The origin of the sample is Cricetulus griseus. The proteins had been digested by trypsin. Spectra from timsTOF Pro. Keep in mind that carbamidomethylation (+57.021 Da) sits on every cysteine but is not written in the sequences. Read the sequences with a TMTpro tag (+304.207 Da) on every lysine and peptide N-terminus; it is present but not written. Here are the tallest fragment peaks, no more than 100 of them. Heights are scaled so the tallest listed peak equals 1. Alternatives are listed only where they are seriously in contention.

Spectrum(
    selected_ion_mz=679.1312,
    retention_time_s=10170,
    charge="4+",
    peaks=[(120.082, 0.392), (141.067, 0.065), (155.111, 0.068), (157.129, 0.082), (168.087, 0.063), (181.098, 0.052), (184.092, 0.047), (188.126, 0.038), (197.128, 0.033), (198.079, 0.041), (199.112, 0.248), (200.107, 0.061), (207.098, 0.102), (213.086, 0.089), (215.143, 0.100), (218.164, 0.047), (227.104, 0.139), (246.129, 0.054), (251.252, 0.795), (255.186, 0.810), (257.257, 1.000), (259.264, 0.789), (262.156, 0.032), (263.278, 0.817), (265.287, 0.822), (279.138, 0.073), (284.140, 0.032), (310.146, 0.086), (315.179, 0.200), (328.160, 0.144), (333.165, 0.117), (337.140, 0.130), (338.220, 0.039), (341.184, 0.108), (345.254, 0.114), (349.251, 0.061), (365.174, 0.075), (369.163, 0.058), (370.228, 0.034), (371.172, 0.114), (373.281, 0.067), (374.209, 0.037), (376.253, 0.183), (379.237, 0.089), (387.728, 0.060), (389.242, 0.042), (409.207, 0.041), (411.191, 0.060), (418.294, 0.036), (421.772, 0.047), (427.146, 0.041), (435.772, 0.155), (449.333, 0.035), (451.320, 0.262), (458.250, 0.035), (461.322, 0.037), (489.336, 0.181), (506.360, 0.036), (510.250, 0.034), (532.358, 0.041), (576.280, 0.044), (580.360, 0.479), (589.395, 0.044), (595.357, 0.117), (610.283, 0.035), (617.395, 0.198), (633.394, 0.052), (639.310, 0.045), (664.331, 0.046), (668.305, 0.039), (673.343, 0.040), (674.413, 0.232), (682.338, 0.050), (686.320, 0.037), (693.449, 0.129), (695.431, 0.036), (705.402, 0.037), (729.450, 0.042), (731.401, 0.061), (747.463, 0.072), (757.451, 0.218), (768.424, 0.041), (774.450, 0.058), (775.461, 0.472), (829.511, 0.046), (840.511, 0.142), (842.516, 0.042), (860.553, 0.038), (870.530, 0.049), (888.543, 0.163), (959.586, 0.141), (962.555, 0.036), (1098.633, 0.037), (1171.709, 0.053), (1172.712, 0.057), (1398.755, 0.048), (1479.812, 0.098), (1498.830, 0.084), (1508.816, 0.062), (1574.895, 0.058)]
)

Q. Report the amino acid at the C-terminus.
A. It is lysine (K).

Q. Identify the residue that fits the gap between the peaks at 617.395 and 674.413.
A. The gap equals 57.018 and corresponds to glycine (G), which has a residue mass of 57.021.

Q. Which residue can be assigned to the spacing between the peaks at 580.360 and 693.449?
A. The gap comes to 113.089. The residue that fits is leucine or isoleucine (L/I), residue mass 113.084.

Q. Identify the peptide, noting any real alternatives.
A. ALQGTIAQTPETVMQFLEK (99%)

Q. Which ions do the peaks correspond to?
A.
120.082 imm(F)
338.220 y_3-H2O^2
376.253 b_1
451.320 y_1
489.336 b_2
580.360 y_2
589.395 a_3
617.395 b_3
674.413 b_4
686.320 int PETVMQ
693.449 y_3
757.451 b_5-H2O
775.461 b_5
840.511 y_4
860.553 a_6
870.530 b_6-H2O
888.543 b_6
959.586 b_7
1498.830 b_12-NH3
1508.816 y_10-NH3